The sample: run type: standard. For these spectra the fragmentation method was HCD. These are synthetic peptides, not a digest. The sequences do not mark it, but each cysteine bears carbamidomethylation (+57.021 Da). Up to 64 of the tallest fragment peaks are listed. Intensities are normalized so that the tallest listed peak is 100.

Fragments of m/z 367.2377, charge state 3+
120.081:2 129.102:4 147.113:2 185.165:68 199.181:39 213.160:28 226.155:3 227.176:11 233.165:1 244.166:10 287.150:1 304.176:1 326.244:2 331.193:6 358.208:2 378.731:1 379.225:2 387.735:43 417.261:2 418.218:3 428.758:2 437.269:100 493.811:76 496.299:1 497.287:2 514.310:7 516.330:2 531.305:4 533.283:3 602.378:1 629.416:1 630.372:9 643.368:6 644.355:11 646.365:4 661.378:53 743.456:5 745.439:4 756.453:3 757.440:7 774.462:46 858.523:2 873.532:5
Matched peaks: [(147.113, "y1"), (244.166, "y2"), (358.208, "y3"), (514.310, "y4"), (661.378, "y5"), (331.193, "y5^2"), (774.462, "y6"), (387.735, "y6^2"), (873.532, "y7"), (437.269, "y7^2"), (493.811, "y8^2"), (227.176, "b2"), (326.244, "b3"), (129.102, "y1-H2O"), (226.155, "y2-H2O"), (496.299, "y4-H2O"), (497.287, "y4-NH3"), (644.355, "y5-NH3"), (757.440, "y6-NH3"), (379.225, "y6-NH3^2"), (428.758, "y7-NH3^2"), (199.181, "a2"), (185.165, "int LV-CO"), (213.160, "int LV"), (304.176, "int FR"), (417.261, "int IFR"), (418.218, "int FRN"), (516.330, "int VIFR"), (531.305, "int IFRN"), (120.081, "immonium F")]
Best match: ILVIFRNPK
Assignment confidence: 99%
Mass error: -0.1 ppm | Bonds covered: 8 of 8 | Order not fixed by the main ion series: none